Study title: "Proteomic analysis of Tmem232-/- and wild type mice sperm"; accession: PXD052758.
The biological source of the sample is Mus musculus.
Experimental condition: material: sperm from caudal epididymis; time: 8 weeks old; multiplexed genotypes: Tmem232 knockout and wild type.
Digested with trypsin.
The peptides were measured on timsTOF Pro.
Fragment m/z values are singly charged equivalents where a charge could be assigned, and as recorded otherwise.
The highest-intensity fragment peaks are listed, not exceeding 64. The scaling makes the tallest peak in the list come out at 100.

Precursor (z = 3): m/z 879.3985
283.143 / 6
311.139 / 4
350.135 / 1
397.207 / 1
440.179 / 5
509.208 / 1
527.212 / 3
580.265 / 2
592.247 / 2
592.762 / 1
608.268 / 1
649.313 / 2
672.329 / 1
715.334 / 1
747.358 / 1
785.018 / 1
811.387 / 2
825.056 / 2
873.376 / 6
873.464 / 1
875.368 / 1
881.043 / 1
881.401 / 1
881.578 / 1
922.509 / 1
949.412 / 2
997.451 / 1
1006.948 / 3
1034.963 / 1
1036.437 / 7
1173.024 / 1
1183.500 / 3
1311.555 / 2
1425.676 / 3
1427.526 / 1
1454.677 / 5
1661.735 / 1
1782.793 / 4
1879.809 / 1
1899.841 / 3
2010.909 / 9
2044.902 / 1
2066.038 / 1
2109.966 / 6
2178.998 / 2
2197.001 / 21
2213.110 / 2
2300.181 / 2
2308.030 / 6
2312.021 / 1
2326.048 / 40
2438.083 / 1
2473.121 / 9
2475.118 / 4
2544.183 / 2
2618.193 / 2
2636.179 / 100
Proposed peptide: YFESVLDREWQFYC(cam)C(cam)RYSK
Confidence: 99%
Modifications: carbamidomethylation on C14 and carbamidomethylation on C15; Molecular formula: C120H166N30O34S2; Calculated mass: 2635.1624 Da; Mass error: +4.3 ppm; Intensity explained: 81%; Observed mass: 2635.174 Da
Identified fragments: 283.143 is a2, 311.139 is b2, 397.207 is y3, 440.179 is b3, 509.208 is b4-H2O, 527.212 is b4, 592.247 is y8²⁺, 608.268 is b5-H2O, 873.376 is y6, 949.412 is y13²⁺, 997.451 is y14-NH3²⁺, 1036.437 is y7, 1183.500 is y8, 1311.555 is y9, 1782.793 is y12, 1879.809 is y13-H2O, 2010.909 is y14, 2109.966 is y15, 2178.998 is y16-H2O, 2197.001 is y16, 2308.030 is y17-H2O, 2326.048 is y17, 2473.121 is y18, 2636.179 is parent